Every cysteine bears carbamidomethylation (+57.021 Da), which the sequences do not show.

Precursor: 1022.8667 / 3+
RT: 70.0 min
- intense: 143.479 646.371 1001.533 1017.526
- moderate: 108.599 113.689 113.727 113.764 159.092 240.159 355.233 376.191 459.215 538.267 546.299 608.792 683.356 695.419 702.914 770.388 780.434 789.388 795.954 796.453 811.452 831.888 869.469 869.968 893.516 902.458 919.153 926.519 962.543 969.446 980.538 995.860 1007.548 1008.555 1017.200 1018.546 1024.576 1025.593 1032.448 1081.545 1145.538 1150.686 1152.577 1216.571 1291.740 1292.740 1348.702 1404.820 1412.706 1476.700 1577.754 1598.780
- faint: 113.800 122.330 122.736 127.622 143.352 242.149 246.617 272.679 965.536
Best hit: RRPIEANVINKLWM[Oxidation]IALDM[Oxidation]SHGINSR (confidence 90%)
PTMs: oxidation on M14 and oxidation on M19 | Chemical formula: C132H220N42O38S2 | Theoretical neutral mass: 3065.6015 Da | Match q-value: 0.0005
Annotated peaks: 159.092 = immonium W; 376.191 = y3; 459.215 = y8 2+; 546.299 = y5; 608.792 = y11 2+; 646.371 = b11 2+; 683.356 = y6; 702.914 = b12 2+; 770.388 = y7; 795.954 = b13 2+; 796.453 = b13 2+ M+1; 831.888 = y14 2+; 869.469 = b14 2+; 869.968 = b14 2+ M+1; 1001.533 = precursor-CH4SO 3+; 1017.200 = precursor-NH3 3+; 1032.448 = y9; 1145.538 = y10; 1152.577 = y11-CH4SO; 1216.571 = y11; 1291.740 = b11; 1292.740 = b11 M+1; 1404.820 = b12; 1476.700 = y13; 1598.780 = y14-CH4SO

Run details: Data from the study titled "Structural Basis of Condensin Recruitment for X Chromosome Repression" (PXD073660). The sample originates from Caenorhabditis elegans. Sample details: treatment: BS3 cross-linking; dose: 0.5 mM BS3; extract: in-gel trypsin digest of cross-linked bands. Proteolytic enzyme: trypsin. Instrument for these spectra: Orbitrap Ascend.